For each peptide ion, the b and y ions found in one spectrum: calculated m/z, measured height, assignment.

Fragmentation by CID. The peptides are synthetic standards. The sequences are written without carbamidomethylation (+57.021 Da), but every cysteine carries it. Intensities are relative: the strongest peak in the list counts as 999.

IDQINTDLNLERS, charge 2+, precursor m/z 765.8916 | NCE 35
1. 1061.522 Th, 999 = y9
2. 713.370 Th, 460 = b12++
3. 947.479 Th, 430 = y8
4. 618.321 Th, 410 = y5
5. 846.432 Th, 360 = y7
6. 357.177 Th, 340 = b3
7. 504.278 Th, 300 = y4
8. 731.405 Th, 280 = y6
9. 1174.606 Th, 280 = y10
10. 391.194 Th, 220 = y3
11. 651.836 Th, 210 = y11++
12. 470.261 Th, 200 = b4
13. 1140.589 Th, 190 = b10
14. 800.378 Th, 170 = b7
15. 913.463 Th, 150 = b8
16. 584.304 Th, 130 = b5
17. 262.151 Th, 120 = y2
18. 1027.505 Th, 120 = b9
19. 1269.632 Th, 110 = b11
20. 685.352 Th, 90 = b6
21. 709.350 Th, 80 = y12++
22. 229.118 Th, 20 = b2
23. 1302.665 Th, 20 = y11
24. 531.265 Th, 10 = y9++
25. 587.807 Th, 10 = y10++
26. 1417.692 Th, 10 = y12

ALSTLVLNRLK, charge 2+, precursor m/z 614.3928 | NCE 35
1. 742.493 Th, 999 = y6
2. 643.425 Th, 869 = y5
3. 522.332 Th, 799 = y9++
4. 478.816 Th, 639 = y8++
5. 585.361 Th, 410 = b6
6. 530.341 Th, 380 = y4
7. 1043.657 Th, 340 = y9
8. 855.577 Th, 310 = y7
9. 578.874 Th, 260 = y10++
10. 1081.673 Th, 250 = b10
11. 968.589 Th, 180 = b9
12. 486.292 Th, 130 = b5
13. 956.625 Th, 130 = y8
14. 428.292 Th, 110 = y7++
15. 484.798 Th, 110 = b9++
16. 416.298 Th, 100 = y3
17. 698.445 Th, 80 = b7
18. 373.208 Th, 70 = b4
19. 541.340 Th, 70 = b10++
20. 371.750 Th, 60 = y6++
21. 185.128 Th, 50 = b2
22. 260.197 Th, 40 = y2
23. 272.160 Th, 40 = b3
24. 812.488 Th, 40 = b8
25. 322.216 Th, 10 = y5++

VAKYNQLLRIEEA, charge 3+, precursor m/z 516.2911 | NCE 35
1. 729.409 Th, 999 = b12++
2. 664.888 Th, 619 = b11++
3. 730.409 Th, 380 = y6
4. 688.880 Th, 160 = y11++
5. 409.232 Th, 150 = b7++
6. 543.825 Th, 90 = b9++
7. 724.399 Th, 90 = y12++
8. 617.325 Th, 70 = y5
9. 352.690 Th, 60 = b6++
10. 600.367 Th, 60 = b10++
11. 704.373 Th, 50 = b6
12. 843.493 Th, 50 = y7
13. 462.271 Th, 40 = b4
14. 465.774 Th, 40 = b8++
15. 219.098 Th, 30 = y2
16. 422.250 Th, 30 = y7++
17. 461.224 Th, 20 = y4
18. 576.314 Th, 20 = b5
19. 171.113 Th, 10 = b2
20. 365.708 Th, 10 = y6++
21. 817.457 Th, 10 = b7